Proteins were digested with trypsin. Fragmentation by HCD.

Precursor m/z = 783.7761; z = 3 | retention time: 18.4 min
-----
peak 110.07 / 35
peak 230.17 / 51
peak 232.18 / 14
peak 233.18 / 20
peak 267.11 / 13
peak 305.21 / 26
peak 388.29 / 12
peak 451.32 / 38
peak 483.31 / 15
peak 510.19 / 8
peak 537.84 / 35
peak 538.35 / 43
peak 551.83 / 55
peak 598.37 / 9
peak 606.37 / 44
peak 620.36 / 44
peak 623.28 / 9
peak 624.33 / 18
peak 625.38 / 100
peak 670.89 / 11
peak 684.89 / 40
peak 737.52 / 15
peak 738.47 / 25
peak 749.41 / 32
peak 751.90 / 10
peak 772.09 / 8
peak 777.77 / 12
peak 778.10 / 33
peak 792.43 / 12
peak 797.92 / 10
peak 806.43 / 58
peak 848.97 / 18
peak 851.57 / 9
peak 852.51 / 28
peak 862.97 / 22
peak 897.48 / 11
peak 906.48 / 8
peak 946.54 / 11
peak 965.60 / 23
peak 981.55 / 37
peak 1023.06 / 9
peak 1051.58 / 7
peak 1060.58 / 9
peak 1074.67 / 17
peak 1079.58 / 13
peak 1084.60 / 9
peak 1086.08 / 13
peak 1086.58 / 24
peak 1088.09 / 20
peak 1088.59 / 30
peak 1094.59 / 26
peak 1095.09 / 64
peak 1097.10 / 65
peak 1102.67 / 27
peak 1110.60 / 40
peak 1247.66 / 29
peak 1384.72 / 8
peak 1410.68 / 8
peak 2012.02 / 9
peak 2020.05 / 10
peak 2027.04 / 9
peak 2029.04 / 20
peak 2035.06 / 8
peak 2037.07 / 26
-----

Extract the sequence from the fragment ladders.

The precursor at m/z 783.7761 with charge 3+ has a neutral mass of 2348.306 Da.

y fragments, read from the C-terminus, starting with one water and one proton (19.018):
y1 451.32: +432.30 = K(+304.21)
y2 538.35: +87.03 = S
y3 625.38: +87.03 = S
y4 738.47: +113.09 = L/I
y5 852.51: +114.04 = N
y6 981.55: +129.04 = E
y7 1110.60: +129.05 = E
y8 1247.66: +137.06 = H
y9 1384.72: +137.06 = H
From the final y ion to the full peptide (MH+): 964.59 = an open gap

b ladder, read from the N-terminal end, beginning with a proton (1.007):
b1 737.52: +736.51 = K(+304.21) with the terminal +304.21
b2 851.57: +114.05 = N
b3 965.60: +114.03 = N
b4 1102.67: +137.07 = H

matched_peptide = [TMTpro]-K[TMTpro]NNHHEENISSK[TMTpro]; calculated_mass = 2348.302 Da. The steps do not tell L from I, so the letters chosen there are not shown by the ladders.

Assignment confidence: 99%
Peak assignments: 625.38: y3, 806.43: b8++, 551.83: b4++, 620.36: b5++, 538.35: y2, 1110.60: y7, 684.89: b6++, 451.32: y1, 981.55: y6, 110.07: Imm-H, 778.10: parent-NH3+++, 749.41: b7++, 1247.66: y8, 852.51: y5, 1102.67: b4, 305.21: intact tag, 738.47: y4, 965.60: b3, 862.97: b9++, 624.33: y8++, 1074.67: a4, 483.31: b3++, 737.52: b1, 267.11: int HE, 777.77: parent-H2O+++, 897.48: b10-H2O++, 797.92: b8-NH3++, 851.57: b2, 906.48: b10++, 1384.72: y9, 510.19: int HEEN